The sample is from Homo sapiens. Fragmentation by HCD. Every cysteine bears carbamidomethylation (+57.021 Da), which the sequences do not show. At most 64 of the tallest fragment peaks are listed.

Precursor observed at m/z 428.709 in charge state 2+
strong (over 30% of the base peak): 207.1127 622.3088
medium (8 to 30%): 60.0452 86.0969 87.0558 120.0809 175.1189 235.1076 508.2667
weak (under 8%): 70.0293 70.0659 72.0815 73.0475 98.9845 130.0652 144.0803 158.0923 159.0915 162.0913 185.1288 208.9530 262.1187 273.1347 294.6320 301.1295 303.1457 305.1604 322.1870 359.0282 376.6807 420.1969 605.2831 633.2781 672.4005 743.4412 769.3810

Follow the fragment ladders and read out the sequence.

The precursor ion (m/z 428.709, charge 2+) has a neutral mass of 855.403 Da.

y ladder from the C-terminus, baseline water + proton = 19.018:
y1 175.1189: +156.1011 = R
y2 322.1870: +147.0681 = F
y3 508.2667: +186.0797 = W
y4 622.3088: +114.0421 = N
y5 769.3810: +147.0722 = F
Difference between MH+ and the last y ion: 87.03 = S

This spectrum was matched to SFNWFR, which has a computed mass of 855.403 Da.

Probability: 99%
Matched peaks: 60.0452 -> a1+ | 87.0558 -> imm N | 120.0809 -> imm F | 158.0923 -> y1-NH3+ | 159.0915 -> imm W | 175.1189 -> y1+ | 207.1127 -> a2+ | 235.1076 -> b2+ | 262.1187 -> internal-FN | 273.1347 -> internal-NW-CO | 301.1295 -> internal-NW | 303.1457 -> y4-NH3++ | 305.1604 -> y2-NH3+ | 322.1870 -> y2+ | 376.6807 -> y5-NH3++ | 420.1969 -> p-NH3++ | 508.2667 -> y3+ | 605.2831 -> y4-NH3+ | 622.3088 -> y4+ | 769.3810 -> y5+